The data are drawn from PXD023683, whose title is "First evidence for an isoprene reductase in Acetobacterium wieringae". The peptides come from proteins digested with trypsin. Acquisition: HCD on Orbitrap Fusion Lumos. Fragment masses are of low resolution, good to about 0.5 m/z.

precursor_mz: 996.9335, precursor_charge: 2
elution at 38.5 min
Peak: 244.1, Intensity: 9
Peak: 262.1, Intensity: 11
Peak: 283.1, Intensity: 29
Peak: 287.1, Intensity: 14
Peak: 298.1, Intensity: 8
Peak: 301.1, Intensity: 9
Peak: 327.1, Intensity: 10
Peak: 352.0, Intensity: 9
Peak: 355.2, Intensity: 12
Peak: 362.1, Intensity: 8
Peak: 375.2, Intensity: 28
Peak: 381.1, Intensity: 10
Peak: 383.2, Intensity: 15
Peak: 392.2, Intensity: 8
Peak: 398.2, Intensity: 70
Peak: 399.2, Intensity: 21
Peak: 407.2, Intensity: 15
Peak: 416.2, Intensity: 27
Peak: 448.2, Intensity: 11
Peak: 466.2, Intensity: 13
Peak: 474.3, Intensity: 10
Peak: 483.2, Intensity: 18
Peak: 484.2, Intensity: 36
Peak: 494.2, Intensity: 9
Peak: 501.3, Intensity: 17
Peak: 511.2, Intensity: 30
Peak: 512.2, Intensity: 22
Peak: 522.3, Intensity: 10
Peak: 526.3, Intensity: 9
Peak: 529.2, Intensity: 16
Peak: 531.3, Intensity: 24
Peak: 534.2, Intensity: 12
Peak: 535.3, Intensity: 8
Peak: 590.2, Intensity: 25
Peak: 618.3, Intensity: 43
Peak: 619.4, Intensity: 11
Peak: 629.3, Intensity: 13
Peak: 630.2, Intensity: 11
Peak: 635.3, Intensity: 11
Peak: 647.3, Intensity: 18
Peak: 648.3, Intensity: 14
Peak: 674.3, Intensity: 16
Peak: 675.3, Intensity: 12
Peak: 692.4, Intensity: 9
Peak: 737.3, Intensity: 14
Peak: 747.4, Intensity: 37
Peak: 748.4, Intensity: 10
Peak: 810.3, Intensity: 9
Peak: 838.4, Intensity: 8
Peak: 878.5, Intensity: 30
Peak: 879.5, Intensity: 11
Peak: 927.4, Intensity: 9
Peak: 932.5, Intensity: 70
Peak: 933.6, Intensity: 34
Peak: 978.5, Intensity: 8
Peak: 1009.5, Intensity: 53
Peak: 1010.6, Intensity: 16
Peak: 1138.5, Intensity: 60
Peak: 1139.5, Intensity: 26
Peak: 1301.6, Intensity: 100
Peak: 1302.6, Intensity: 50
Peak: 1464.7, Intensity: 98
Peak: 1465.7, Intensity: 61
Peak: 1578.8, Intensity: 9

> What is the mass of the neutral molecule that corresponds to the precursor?
From (m/z − 1.00728) × 2 we get 1991.852 Da.

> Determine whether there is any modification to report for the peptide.
The answer is no.

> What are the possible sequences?
EGNDLYYEMMESGVIDK [99%]

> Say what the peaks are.
- 244.1: y2-H2O
- 262.1: y2
- 283.1: b3-H2O
- 301.1: b3
- 375.2: y3
- 398.2: b4-H2O
- 416.2: b4
- 474.3: y4
- 501.3: a5
- 511.2: b5-H2O
- 529.2: b5
- 531.3: y5
- 618.3: y6
- 619.4: y6 13C
- 674.3: b6-H2O
- 692.4: b6
- 747.4: y7
- 748.4: y7 13C
- 838.4: b7-NH3
- 878.5: y8
- 879.5: y8 13C
- 932.5: y16^2+
- 1009.5: y9
- 1010.6: y9 13C
- 1138.5: y10
- 1139.5: y10 13C
- 1301.6: y11
- 1302.6: y11 13C
- 1464.7: y12
- 1465.7: y12 13C

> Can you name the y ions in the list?
y2, y3, y4, y5, y6, y7, y8, y9, y10, y11, y12 and y16.

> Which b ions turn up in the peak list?
b3, b4, b5 and b6.

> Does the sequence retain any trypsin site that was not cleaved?
Zero missed sites.

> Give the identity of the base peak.
m/z 1301.6 is y11: the last 11 residues (YEMMESGVIDK), charge 1+.